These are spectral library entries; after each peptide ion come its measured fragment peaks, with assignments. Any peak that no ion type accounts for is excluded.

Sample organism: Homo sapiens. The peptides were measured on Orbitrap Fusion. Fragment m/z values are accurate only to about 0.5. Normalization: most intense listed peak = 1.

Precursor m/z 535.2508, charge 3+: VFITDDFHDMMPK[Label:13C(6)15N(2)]
137.2 <0.24> y1-H2O
155.1 <0.22> y1
219.1 <1.00> a2
247.1 <0.32> b2
252.1 <0.93> y2
366.2 <0.04> y3-NH3
457.3 <0.12> y7++
514.2 <0.09> y4
515.0 <0.36> y8++
572.4 <0.12> y9++
622.8 <0.25> y10++
629.3 <0.15> y5
679.5 <0.08> y11++
766.3 <0.22> y6
767.4 <0.06> y6 isotope
913.4 <0.13> y7
914.4 <0.06> y7 isotope
975.3 <0.14> b8
976.4 <0.09> b8 isotope
1028.4 <0.09> y8
1029.3 <0.04> y8 isotope
1143.4 <0.14> y9
1144.4 <0.09> y9 isotope
1244.5 <0.19> y10
1245.5 <0.13> y10 isotope
Estimated probability: 99%

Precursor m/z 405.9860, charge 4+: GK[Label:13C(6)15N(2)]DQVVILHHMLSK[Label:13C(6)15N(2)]
137.1 <1.00> y1-H2O
155.1 <0.30> y1
194.1 <0.21> b2
242.1 <0.28> y2
291.2 <0.19> b3-H2O
309.1 <0.17> b3
355.2 <0.17> y3
380.7 <0.44> y6++
420.2 <0.16> b4-NH3
437.2 <0.34> b4 or y7++
486.3 <0.14> y4
519.2 <0.21> b5-NH3
536.3 <0.16> b5
605.3 <0.12> y5-H2O
623.3 <0.37> y5
624.3 <0.12> y5 isotope
760.3 <0.14> y6
873.4 <0.08> y7
Estimated probability: 99%

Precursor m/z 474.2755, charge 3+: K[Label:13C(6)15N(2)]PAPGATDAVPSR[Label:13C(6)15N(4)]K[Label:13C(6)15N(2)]
137.1 <0.42> y1-H2O
155.1 <0.11> y1
217.1 <0.09> b2-NH3
234.1 <0.15> b2
253.1 <0.21> y4++
305.2 <0.09> b3
390.2 <0.07> y3-H2O
408.2 <0.10> y3
449.7 <0.09> b10-H2O++
459.3 <0.08> b5
487.2 <0.08> y4-H2O
505.3 <1.00> y4
506.2 <0.12> y4 isotope
530.2 <0.18> b6
531.1 <0.08> b6 isotope
604.4 <0.10> y5
675.4 <0.11> y6
746.5 <0.25> b8
747.5 <0.07> b8 isotope
790.4 <0.06> y7
817.4 <0.32> b9
818.4 <0.19> b9 isotope
Estimated probability: 99%

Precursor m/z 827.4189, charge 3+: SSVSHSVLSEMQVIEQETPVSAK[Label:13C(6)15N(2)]
226.1 <0.25> y2
256.1 <0.20> b3-H2O
313.2 <0.49> y3
470.2 <0.17> a5
498.2 <0.30> b5
507.3 <0.28> b10++
509.3 <1.00> y5
510.3 <0.19> y5 isotope
567.2 <0.23> b6-H2O
585.2 <0.19> b6
610.3 <0.32> y6
666.3 <0.30> b7-H2O
684.3 <0.30> b7
739.4 <0.34> y7
797.5 <0.44> b8
798.4 <0.23> b8 isotope
850.4 <0.28> y8-NH3
866.4 <0.24> b9-H2O
867.5 <0.34> y8
868.5 <0.16> y8 isotope
995.4 <0.32> b10-H2O
996.4 <0.72> y9
997.5 <0.45> y9 isotope
1013.4 <0.45> b10
1109.5 <0.64> y10
1110.6 <0.32> y10 isotope
1144.5 <0.31> b11
1145.5 <0.20> b11 isotope
1208.5 <0.54> y11
1209.6 <0.24> y11 isotope
1272.6 <0.43> b12
1273.5 <0.31> b12 isotope
1371.6 <0.17> b13
Estimated probability: 99%

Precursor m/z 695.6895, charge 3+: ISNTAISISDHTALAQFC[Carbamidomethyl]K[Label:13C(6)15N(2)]
173.1 <1.00> a2
183.1 <0.16> b2-H2O
201.2 <0.60> b2
287.2 <0.27> a3
297.1 <0.24> b3-H2O or y2-H2O
315.2 <0.94> y2 or b3
398.3 <0.19> b4-H2O
462.2 <0.57> y3
469.3 <0.28> b5-H2O
487.3 <0.15> b5
542.4 <0.21> y9++
572.3 <0.16> y4-H2O
573.3 <0.22> y4-NH3
590.4 <0.31> y4
634.5 <0.20> y11-H2O++
643.5 <0.27> y11++
661.4 <0.52> y5
662.4 <0.15> y5 isotope
734.6 <0.24> y13-H2O++
743.6 <0.82> y13++
774.4 <0.39> y6
800.0 <0.55> y14++
803.5 <0.15> b16-H2O++
835.7 <0.39> y15++
845.4 <0.45> y7
846.4 <0.27> y7 isotope
886.1 <0.20> y16++ or b17++
946.5 <0.56> y8
947.6 <0.22> y8 isotope
986.8 <0.22> y18++
1083.5 <0.37> y9
1084.5 <0.23> y9 isotope
1198.6 <0.27> y10
1199.6 <0.15> y10 isotope
1285.6 <0.69> y11
1286.6 <0.45> y11 isotope
1398.7 <0.19> y12
1399.7 <0.14> y12 isotope
1485.7 <0.53> y13
1486.7 <0.44> y13 isotope
1598.8 <0.14> y14
Estimated probability: 99%

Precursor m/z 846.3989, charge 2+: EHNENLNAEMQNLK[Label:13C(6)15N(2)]
155.1 <0.24> y1
239.1 <0.09> a2
249.1 <0.74> b2-H2O
267.1 <1.00> b2
363.1 <0.40> b3-H2O
381.2 <0.37> b3
492.3 <0.29> y4-H2O or b4-H2O
493.2 <0.30> b4-NH3 or y4-NH3
510.3 <0.28> y4 or b4
606.2 <0.30> b5-H2O
624.3 <0.20> b5
641.4 <0.33> y5
642.3 <0.15> y5 isotope
656.3 <0.10> y11++ or b11++
719.3 <0.18> b6-H2O
737.3 <0.13> b6
770.4 <0.21> y6
771.3 <0.09> y6 isotope
833.4 <0.08> b7-H2O
834.3 <0.11> b7-NH3
841.4 <0.23> y7
842.4 <0.15> y7 isotope
851.3 <0.09> b7
904.4 <0.12> b8-H2O
922.4 <0.14> b8
923.4 <0.09> b8 isotope
955.5 <0.45> y8
956.4 <0.17> y8 isotope
1033.4 <0.08> b9-H2O
1034.4 <0.13> b9-NH3
1035.5 <0.11> b9-NH3 isotope
1051.4 <0.19> b9
1052.4 <0.13> b9 isotope
1068.5 <0.20> y9
1069.5 <0.13> y9 isotope
1165.5 <0.13> b10-NH3 or y10-NH3
1182.5 <0.30> b10 or y10
1293.5 <0.09> b11-NH3
1294.6 <0.11> y11-NH3
1311.6 <0.20> y11
1312.6 <0.16> y11 isotope
1425.6 <0.36> y12
1426.6 <0.32> y12 isotope
Estimated probability: 99%